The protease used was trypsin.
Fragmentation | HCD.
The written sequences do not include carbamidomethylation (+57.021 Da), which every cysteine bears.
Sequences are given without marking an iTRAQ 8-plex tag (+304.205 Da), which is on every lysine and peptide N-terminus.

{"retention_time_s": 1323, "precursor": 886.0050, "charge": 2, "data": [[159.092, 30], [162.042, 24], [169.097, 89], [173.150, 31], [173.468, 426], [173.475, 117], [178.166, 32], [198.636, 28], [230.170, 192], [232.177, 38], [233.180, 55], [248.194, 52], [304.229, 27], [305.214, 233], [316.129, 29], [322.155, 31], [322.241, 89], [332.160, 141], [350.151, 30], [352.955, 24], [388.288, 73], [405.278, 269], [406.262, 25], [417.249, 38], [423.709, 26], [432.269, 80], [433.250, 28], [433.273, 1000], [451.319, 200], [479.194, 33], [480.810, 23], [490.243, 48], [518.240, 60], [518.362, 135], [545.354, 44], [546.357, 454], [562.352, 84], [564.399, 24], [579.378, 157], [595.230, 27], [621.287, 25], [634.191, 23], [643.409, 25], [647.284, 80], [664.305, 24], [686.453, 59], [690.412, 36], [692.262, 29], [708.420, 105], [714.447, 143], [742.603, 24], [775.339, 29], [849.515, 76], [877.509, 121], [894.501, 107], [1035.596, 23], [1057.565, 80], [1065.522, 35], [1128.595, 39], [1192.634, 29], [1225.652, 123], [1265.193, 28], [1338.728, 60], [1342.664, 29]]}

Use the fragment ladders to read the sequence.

The 2+ precursor at m/z 886.0050 corresponds to a neutral mass of 1769.995 Da.

The y ladder begins at 19.018 (water plus a proton) and is read from the C-terminus:
y1 451.319: +432.301 = K(+304.21)
y2 579.378: +128.059 = Q
y3 708.420: +129.042 = E
y4 894.501: +186.081 = W
y5 1057.565: +163.064 = Y
y6 1128.595: +71.030 = A
y7 1225.652: +97.057 = P
y8 1338.728: +113.076 = L/I
From the last y ion to the whole peptide (MH+): 432.27 = Q with the terminal +304.21

b series (read from the N-terminus; start 1.007, a proton):
b1 433.273: +432.266 = Q with the terminal +304.21
b2 546.357: +113.084 = L/I
b3 643.409: +97.052 = P
b4 714.447: +71.038 = A
b5 877.509: +163.062 = Y
b7 1192.634: +315.125 = a gap consistent with E + W
Mass difference, last b ion to MH+ minus H2O: 560.36 = a gap consistent with K(+304.21) + Q

The sequence assigned to this spectrum is QLPAYWEQK, and its computed mass is 1769.993 Da. The mass differences alone cannot distinguish L from I.

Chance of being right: 99%
Marked peaks:
159.09  Imm-W
169.10  PA internal
305.21  whole tag
316.13  WE internal
322.16  YW-CO internal
332.16  PAY internal
350.15  YW internal
405.28  a1
433.27  b1
451.32  y1
479.19  YWE internal
518.24  PAYW internal
518.36  a2
546.36  b2
562.35  y2-NH3
579.38  y2
643.41  b3
647.28  PAYWE internal
686.45  a4
690.41  y3-H2O
708.42  y3
714.45  b4
775.34  PAYWEQ internal
849.52  a5
877.51  b5
894.50  y4
1057.57  y5
1128.60  y6
1192.63  b7
1225.65  y7
1338.73  y8